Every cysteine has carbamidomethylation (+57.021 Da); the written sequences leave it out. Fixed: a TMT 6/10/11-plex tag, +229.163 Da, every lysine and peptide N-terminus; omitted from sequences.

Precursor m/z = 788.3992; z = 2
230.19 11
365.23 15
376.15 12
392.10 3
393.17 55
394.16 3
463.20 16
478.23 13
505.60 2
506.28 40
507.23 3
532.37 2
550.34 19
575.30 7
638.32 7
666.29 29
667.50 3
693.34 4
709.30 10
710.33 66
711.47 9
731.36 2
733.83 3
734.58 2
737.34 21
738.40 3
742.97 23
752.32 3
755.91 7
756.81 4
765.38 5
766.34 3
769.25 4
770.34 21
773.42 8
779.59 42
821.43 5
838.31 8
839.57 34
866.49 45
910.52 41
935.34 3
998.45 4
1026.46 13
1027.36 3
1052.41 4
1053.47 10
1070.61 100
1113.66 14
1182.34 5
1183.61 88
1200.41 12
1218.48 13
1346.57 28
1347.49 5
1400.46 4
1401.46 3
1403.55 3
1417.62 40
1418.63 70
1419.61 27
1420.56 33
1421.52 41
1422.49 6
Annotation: 376.15 -> y1 +K, 463.20 -> y2 +S, 550.34 -> y3 +S, 710.33 -> y4 +C, 839.57 -> y5 +E, 910.52 -> y6 +A, 1070.61 -> y7 +C, 1183.61 -> y8 +I, 393.17 -> b1 +Y, 506.28 -> b2 +I, 666.29 -> b3 +C, 737.34 -> b4 +A, 866.49 -> b5 +E, 1026.46 -> b6 +C, 1113.66 -> b7 +S, 1200.41 -> b8 +S, 532.37 -> y3-H2O, 693.34 -> y4-NH3, 821.43 -> y5-H2O, 1052.41 -> y7-H2O, 1053.47 -> y7-NH3, 365.23 -> a1, 478.23 -> a2, 638.32 -> a3, 709.30 -> a4, 998.45 -> a6, 779.59 -> parent-H2O++, 394.16 -> b1 M+1, 507.23 -> b2 M+1, 711.47 -> y4 M+1, 738.40 -> b4 M+1, 1027.36 -> b6 M+1
Potential peptides:
  YICAECSSK (confidence 99%)
Mods: only the fixed ones
Elemental formula: C61[13C]8H112N14[15N]2O21S2
Protein's organism: Saccharomyces cerevisiae

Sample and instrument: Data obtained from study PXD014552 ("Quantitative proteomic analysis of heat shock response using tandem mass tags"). The sample comes from Saccharomyces cerevisiae. The sample: run type: fraction series; method: TMT 2-plex, multinotch SPS-MS3, Orbitrap Fusion; fraction: fraction 17. Fragment masses are of low resolution, good to about 0.5 m/z.